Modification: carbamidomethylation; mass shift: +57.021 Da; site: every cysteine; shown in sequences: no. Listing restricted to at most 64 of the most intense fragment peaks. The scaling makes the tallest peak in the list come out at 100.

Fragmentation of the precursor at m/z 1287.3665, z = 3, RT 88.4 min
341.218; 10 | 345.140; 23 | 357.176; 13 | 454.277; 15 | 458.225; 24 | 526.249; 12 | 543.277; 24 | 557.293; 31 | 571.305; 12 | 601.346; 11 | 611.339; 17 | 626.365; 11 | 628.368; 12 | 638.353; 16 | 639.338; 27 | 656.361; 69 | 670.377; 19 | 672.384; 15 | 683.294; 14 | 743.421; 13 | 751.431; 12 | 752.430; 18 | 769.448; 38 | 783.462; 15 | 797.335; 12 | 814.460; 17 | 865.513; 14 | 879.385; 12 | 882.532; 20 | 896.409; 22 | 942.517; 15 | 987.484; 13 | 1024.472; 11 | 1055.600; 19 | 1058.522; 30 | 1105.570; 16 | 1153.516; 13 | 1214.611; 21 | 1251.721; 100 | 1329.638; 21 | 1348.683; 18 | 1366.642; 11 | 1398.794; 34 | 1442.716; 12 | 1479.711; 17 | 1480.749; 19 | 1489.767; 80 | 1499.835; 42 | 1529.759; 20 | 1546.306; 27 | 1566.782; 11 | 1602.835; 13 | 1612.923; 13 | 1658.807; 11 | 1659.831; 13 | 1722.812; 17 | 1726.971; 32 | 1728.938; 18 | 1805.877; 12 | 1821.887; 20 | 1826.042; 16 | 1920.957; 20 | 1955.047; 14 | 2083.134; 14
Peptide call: VVTENIILPNDNELNVQEVNLTFPVLQAAAFHLGK
P(correct): 90%
Could also be: none found
PTMs: none | Elemental formula: C175H279N45O53 | Error: +6.6 ppm | Intensity explained: 62% | Cleavages seen: 18 of 34 | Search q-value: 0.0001 | Measured neutral mass: 3859.078 Da
Annotated peaks:
341.218	internal NII
345.140	internal TEN
357.176	internal ENI
454.277	y4
458.225	internal TENI
526.249	b5-NH3
543.277	b5
601.346	y5
626.365	y12++
628.368	a6
638.353	b6-H2O
639.338	b6-NH3
656.361	b6
672.384	y6
743.421	y7
751.431	b7-H2O
752.430	b7-NH3
769.448	b7
814.460	y8
865.513	b8-NH3
882.532	b8
942.517	y9
1055.600	y10
1251.721	y12
1398.794	y13
1480.749	y27-H2O++
1489.767	y27++
1499.835	y14
1546.306	y28++
1612.923	y15
1726.971	y16
1826.042	y17
2083.134	y19

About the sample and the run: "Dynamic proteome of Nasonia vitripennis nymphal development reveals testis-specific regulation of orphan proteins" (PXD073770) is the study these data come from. Sample species: Nasonia vitripennis. The peptides result from digestion with trypsin. The instrument in this experiment was Q Exactive HF.